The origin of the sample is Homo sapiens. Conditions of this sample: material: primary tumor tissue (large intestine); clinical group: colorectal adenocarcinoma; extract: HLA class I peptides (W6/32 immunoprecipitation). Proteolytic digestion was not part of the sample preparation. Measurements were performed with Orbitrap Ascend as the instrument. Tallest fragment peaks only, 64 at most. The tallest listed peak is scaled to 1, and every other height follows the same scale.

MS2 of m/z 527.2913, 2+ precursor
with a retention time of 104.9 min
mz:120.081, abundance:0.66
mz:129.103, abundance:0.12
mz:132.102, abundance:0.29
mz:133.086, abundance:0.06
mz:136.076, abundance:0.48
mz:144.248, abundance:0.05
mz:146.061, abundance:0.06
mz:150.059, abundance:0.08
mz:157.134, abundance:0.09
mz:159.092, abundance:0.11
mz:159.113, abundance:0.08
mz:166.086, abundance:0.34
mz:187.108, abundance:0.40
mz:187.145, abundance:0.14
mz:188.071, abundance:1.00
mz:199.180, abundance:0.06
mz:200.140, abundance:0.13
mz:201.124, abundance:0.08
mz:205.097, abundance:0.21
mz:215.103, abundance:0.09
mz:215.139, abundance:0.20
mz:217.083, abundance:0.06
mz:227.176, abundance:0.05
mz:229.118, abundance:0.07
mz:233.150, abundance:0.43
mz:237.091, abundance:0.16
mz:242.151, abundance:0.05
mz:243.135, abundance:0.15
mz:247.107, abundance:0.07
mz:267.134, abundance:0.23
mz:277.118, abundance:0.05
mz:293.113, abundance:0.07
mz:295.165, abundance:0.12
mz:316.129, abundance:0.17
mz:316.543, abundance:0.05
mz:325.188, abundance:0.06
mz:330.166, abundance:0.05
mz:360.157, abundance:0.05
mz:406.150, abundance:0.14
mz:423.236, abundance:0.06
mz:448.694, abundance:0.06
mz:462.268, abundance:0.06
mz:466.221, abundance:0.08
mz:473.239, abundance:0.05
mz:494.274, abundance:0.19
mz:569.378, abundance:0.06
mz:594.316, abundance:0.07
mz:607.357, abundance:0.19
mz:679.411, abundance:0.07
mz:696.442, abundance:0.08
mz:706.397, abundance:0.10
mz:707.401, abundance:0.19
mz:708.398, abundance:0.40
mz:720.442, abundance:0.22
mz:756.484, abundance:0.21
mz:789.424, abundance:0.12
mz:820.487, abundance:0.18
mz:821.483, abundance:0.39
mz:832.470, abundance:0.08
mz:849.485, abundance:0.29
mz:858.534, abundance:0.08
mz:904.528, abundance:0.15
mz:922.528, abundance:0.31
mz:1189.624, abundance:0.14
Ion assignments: 205.097 [y1]; 187.108 [b2]; 423.236 [b4]; 494.274 [b5]; 607.357 [b6]; 720.442 [b7]; 849.485 [b8]; 316.129 [y2-H2O]; 159.113 [a2]; 159.092 [imm(W)]
Likeliest peptide: SVVHALLEW
Conf.: 99%
Modified residues: none
Molecular formula: C50H76N12O13
Calculated monoisotopic mass: 1052.5655 Da
Bond coverage: 6 of 8
Protein's organism: Homo sapiens
Order not fixed by the main ion series: S1-V2, V3-H4